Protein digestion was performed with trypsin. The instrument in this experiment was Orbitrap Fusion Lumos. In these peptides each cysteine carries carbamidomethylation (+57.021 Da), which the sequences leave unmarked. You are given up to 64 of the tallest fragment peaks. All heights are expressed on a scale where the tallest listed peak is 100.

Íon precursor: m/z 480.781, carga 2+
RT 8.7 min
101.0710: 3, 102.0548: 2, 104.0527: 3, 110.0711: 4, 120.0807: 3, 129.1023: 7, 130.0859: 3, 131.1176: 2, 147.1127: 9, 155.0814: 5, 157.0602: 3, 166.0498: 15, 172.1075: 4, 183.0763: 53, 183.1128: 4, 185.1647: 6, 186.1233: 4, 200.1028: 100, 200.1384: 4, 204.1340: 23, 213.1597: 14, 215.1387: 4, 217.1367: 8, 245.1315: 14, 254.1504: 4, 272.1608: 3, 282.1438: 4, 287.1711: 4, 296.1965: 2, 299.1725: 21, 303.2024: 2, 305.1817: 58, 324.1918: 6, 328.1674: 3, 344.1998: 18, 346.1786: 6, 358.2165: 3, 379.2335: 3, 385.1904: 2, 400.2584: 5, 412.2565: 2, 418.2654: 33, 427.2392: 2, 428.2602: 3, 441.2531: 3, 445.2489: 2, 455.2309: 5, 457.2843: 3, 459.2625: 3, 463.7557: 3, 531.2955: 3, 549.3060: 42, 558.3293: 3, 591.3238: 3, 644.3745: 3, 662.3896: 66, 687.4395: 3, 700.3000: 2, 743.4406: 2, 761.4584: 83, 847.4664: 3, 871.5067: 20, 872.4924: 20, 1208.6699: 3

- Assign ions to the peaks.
  147.1127 y(1); 204.1340 y(2); 305.1817 y(3); 418.2654 y(4); 549.3060 y(5); 662.3896 y(6); 761.4584 y(7); 200.1028 b(2); 299.1725 b(3); 412.2565 b(4); 129.1023 y(1)-H2O; 130.0859 y(1)-NH3; 186.1233 y(2)-H2O; 287.1711 y(3)-H2O; 400.2584 y(4)-H2O; 531.2955 y(5)-H2O; 644.3745 y(6)-H2O; 743.4406 y(7)-H2O; 871.5067 y(8)-H2O; 872.4924 y(8)-NH3; 183.0763 b(2)-NH3; 282.1438 b(3)-NH3; 172.1075 a(2); 185.1647 internal-VL-CO; 213.1597 internal-VL; 215.1387 internal-LT; 217.1367 internal-LM-CO; 245.1315 internal-LM; 254.1504 internal-LTG-H2O; 272.1608 internal-LTG; 328.1674 internal-MLT-H2O; 344.1998 internal-VLM; 346.1786 internal-MLT; 358.2165 internal-LML; 457.2843 internal-VLML; 459.2625 internal-LMLT; 101.0710 immonium Q; 104.0527 immonium M

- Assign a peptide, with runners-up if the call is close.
  AQVLMLTGK 0.99

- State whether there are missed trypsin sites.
  Zero missed sites.

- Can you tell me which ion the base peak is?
  You are looking at b(2) at m/z 200.1028, which corresponds to the first 2 residues (AQ), charge 1+.

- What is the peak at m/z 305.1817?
  The ion observed at m/z 305.1817 is y(3). It represents the last 3 residues (TGK), charge 1+.